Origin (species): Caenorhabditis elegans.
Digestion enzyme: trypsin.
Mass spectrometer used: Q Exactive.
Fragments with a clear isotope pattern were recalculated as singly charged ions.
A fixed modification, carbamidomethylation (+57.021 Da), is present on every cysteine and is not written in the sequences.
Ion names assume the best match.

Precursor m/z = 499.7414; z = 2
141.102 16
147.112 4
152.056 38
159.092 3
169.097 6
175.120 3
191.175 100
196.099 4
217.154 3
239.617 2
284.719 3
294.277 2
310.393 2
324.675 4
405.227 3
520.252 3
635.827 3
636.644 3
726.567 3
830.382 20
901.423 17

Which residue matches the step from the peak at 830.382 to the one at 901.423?
Gap of 71.041 observed, consistent with residue mass 71.037 for alanine (A).

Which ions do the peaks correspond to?
m/z 141.10: a2
m/z 169.10: b2
m/z 175.12: y1
m/z 405.23: y3
m/z 520.25: y4
m/z 830.38: y6
m/z 901.42: y7

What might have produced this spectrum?
* PAFYDMVR (confidence 0.99)

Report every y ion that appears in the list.
y1, y3, y4, y6 and y7.

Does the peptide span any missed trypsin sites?
Zero missed sites.

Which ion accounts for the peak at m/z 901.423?
Assignment for m/z 901.423: y7, i.e. the last 7 residues (AFYDMVR), charge 1+.